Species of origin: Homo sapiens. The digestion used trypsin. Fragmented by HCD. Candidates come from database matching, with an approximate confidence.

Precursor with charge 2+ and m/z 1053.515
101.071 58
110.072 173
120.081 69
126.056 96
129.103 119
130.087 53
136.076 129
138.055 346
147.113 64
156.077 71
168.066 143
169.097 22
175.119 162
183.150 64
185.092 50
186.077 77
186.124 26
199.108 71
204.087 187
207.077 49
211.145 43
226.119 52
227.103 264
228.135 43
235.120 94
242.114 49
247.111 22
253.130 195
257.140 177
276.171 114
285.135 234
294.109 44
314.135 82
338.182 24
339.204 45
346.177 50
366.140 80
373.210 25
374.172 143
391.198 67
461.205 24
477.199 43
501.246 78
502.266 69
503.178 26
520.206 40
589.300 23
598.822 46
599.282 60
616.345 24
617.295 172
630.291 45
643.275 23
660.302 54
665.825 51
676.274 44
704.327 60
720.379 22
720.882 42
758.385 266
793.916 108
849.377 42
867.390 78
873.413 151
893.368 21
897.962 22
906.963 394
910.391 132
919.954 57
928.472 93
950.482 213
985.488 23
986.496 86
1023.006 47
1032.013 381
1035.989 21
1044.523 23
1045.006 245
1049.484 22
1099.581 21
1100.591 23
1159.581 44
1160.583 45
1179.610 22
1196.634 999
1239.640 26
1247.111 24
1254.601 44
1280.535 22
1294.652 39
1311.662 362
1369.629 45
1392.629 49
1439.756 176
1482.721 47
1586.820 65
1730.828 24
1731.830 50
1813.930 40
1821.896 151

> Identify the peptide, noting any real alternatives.
(+43.01)-YSPEFKDPLIDKEYYR
Est. probability: 0.99
Runners-up: -

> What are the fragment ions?
1196.634 → y9
906.963 → y14++
1311.662 → y10
758.385 → y5
227.103 → internal PE
1045.006 → parent-NH3++
950.482 → y15++
1439.756 → y11
617.295 → internal PEFKD
175.119 → y1
873.413 → y6
374.172 → internal PEF
910.391 → b7
136.076 → imm. Y
276.171 → internal FK
793.916 → y12++
986.496 → y7
314.135 → internal SPE
501.246 → y3
199.108 → internal PE-CO
120.081 → imm. F
502.266 → internal PEFK
391.198 → internal FKD
1586.820 → y12
183.150 → internal PL-CO
665.825 → b11-H2O++
185.092 → internal SP
207.077 → b1
598.822 → y9++
630.291 → y4
294.109 → b2
211.145 → internal PL
520.206 → b4
461.205 → internal SPEF
338.182 → y2
1100.591 → y8 isotope
720.379 → y11++
1179.610 → y9-NH3
897.962 → y14-H2O++
893.368 → b7-NH3
1099.581 → y8

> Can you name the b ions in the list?
b1, b2, b4 and b7.

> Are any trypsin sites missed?
2, after K6 and K12.

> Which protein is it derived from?
Small ribosomal subunit protein uS7m (MRPS7, Q9Y2R9), residues 37 to 52.

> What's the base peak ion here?
What appears at m/z 1196.634 is y9, namely the last 9 residues (PLIDKEYYR), charge 1+.